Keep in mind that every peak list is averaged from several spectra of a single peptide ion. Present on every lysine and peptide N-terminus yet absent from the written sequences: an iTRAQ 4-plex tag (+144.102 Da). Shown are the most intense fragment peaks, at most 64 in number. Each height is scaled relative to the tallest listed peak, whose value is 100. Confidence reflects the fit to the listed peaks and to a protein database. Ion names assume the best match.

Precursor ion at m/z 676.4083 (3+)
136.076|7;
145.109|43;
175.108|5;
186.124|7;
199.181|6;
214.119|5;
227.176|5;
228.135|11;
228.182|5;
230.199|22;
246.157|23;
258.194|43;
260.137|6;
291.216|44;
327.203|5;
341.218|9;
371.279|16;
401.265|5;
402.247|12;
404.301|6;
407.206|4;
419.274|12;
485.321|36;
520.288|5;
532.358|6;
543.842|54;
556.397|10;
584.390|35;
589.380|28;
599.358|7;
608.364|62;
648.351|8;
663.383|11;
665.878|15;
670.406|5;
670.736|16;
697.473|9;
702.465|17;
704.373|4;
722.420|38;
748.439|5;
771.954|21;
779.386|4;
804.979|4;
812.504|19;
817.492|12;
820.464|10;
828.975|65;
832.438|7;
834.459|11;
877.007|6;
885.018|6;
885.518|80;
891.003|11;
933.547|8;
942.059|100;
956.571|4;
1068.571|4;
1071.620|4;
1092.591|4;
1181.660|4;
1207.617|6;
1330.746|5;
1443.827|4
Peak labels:
- 291.216: y1
- 419.274: y2
- 532.358: y3
- 589.380: y4
- 702.465: y5
- 817.492: y6
- 543.842: y8^2
- 608.364: y9^2
- 1330.746: y10
- 665.878: y10^2
- 1443.827: y11
- 722.420: y11^2
- 771.954: y12^2
- 828.975: y13^2
- 885.518: y14^2
- 258.194: b1
- 371.279: b2
- 485.321: b3
- 584.390: b4
- 697.473: b5
- 812.504: b6
- 663.383: b10^2
- 748.439: b12^2
- 804.979: b13^2
- 401.265: y2-H2O
- 402.247: y2-NH3
- 956.571: y7-NH3
- 599.358: y9-H2O^2
- 820.464: y13-NH3^2
- 877.007: y14-NH3^2
- 230.199: a1
- 556.397: a4
- 670.406: parent-H2O^3
- 670.736: parent-NH3^3
- 186.124: internal NV-CO
- 214.119: internal NV
- 228.135: internal IN
- 327.203: internal INV
- 145.109: cleaved tag
Interpretation: LINVIDELRDIGLQK [0.99]
Calculated monoisotopic mass: 2026.2030 Da
Explained intensity: 76%
Order not fixed by the main ion series: L8-R9

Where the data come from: The sample is from Plasmodium falciparum. Spectra were acquired by HCD fragmentation.